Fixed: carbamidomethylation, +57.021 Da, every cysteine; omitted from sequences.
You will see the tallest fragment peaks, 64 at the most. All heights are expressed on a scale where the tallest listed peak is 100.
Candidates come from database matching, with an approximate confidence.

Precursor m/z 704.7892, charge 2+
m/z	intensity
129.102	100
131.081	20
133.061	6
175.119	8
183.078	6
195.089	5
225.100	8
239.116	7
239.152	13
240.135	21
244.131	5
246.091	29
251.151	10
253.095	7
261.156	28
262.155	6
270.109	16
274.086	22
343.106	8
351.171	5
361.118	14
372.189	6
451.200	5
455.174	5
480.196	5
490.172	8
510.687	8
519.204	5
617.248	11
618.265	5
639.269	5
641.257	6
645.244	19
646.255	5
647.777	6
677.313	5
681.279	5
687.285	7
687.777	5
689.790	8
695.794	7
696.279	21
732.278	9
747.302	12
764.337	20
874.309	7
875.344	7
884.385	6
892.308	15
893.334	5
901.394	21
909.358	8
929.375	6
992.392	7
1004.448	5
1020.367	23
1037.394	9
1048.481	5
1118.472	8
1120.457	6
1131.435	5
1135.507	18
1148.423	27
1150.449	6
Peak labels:
- 246.091: a2
- 261.156: y2
- 1148.423: b9
- 1020.367: b8
- 274.086: b2
- 696.279: parent-NH3²⁺
- 901.394: y7
- 764.337: y6
- 645.244: b5
- 1135.507: y9
- 892.308: b7
- 361.118: b3
- 747.302: y6-NH3
- 617.248: a5
- 732.278: b6
- 510.687: b8²⁺
- 343.106: b3-H2O
- 490.172: b4-H2O
- 1118.472: y9-NH3
- 225.100: internal HS
- 372.189: y3-NH3
- 133.061: y1
- 639.269: y10-H2O²⁺
- 451.200: y7²⁺
- 244.131: y2-NH3
Putative IDs:
  [Delta:H(2)C(2)]-SCSFHSCQQKN [very likely, 85%]
  something unlisted [long shot, 15%]
Modified residues: an acetaldehyde adduct on the N-terminus; Mass error: -1.5 ppm; Share of listed intensity explained: 48%; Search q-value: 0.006; Neutral mass: 1407.564 Da

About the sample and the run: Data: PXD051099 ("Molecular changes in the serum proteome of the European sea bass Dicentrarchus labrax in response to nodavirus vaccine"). Taxonomy: Dicentrarchus labrax. Sample conditions: material: blood serum. Protease for the digest: trypsin. The instrument was Orbitrap Exploris 480.